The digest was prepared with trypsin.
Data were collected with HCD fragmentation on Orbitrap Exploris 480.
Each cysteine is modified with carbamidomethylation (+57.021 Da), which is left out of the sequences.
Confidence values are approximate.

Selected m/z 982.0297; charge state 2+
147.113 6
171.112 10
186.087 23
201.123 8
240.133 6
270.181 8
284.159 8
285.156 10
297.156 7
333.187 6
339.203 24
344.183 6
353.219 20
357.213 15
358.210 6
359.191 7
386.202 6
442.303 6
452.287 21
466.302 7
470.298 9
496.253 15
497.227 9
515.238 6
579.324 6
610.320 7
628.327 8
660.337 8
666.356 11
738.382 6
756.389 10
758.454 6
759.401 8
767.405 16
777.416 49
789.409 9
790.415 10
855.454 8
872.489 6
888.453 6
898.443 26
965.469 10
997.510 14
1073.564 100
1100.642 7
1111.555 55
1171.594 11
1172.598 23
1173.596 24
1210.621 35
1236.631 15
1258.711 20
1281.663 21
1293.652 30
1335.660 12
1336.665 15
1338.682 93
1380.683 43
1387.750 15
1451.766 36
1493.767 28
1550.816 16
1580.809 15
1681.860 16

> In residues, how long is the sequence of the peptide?
Peptide length = 19 residues.

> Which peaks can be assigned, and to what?
147.113 y1+ +K; 777.416 y7+; 1073.564 y10+ +PAQ; 1236.631 y11+ +Y; 1293.652 y12+ +G; 1380.683 y13+ +S; 1493.767 y14+ +L; 171.112 b2+ +GL; 270.181 b3+ +V; 357.213 b4+ +S; 470.298 b5+ +I; 759.401 y7-H2O+; 888.453 y8-NH3+; 738.382 y14-H2O++; 339.203 b4-H2O+; 452.287 b5-H2O+; 872.489 b9-H2O+; 442.303 a5+; 297.156 internal PAQ

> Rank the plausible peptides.
1. GLVSILSGYPAQPTTSIMK (very strong)

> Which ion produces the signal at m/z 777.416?
The peak at m/z 777.416 comes from y7+, that is, the last 7 residues (PTTSIMK), charge 1+.

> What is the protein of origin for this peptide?
Lipoteichoic acid synthase 2 (ltaS2_2, A0A6N2TDF0, Bacteroides intestinalis), residues 328 to 346 (not unique: other genes encoding it, 4).

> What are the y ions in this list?
y1, y7, y10, y11, y12, y13 and y14.

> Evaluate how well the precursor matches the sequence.
Expected m/z 982.0321; deviation -2.4 ppm.